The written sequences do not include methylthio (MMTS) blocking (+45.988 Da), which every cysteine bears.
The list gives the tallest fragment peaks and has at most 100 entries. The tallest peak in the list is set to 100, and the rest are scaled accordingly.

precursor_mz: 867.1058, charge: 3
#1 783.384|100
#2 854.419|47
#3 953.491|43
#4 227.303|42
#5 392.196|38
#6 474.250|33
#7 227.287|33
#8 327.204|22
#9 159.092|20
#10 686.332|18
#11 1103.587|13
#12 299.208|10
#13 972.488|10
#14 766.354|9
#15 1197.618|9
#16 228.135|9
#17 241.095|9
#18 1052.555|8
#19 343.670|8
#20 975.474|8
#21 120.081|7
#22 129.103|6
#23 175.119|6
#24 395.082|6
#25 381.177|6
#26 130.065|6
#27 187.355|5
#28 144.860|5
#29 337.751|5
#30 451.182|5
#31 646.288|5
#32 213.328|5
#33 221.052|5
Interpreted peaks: 175.119 [y1], 474.250 [y4], 686.332 [y6], 343.670 [y6^2+], 783.384 [y7], 392.196 [y7^2+], 854.419 [y8], 953.491 [y9], 1052.555 [y10], 228.135 [b3], 327.204 [b4], 1103.587 [b11], 766.354 [y7-NH3], 972.488 [b10-H2O], 299.208 [a4], 381.177 [internal-APPD], 159.092 [immonium W]
Candidate: IGGVIGYDNTLWNGSVVAPPDAPMR (prob. 90%)
Error: +2.1 ppm
Explained intensity: 71%
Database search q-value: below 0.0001
Neutral mass: 2598.296 Da
Order not fixed by the main ion series: I1-G3, I5-L11, W12-S15, P20-D21, A22-M24

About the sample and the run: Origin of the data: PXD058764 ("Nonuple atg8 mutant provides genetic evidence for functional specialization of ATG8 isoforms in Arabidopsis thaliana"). The sample derives from Arabidopsis thaliana. Sample details: strain: Col-0; material: seedlings, 7-day-old; extract: streptavidin pull-down of biotinylated proteins, on-bead trypsin digest. Cleaved with trypsin. Data were collected with HCD fragmentation on Orbitrap Exploris 480.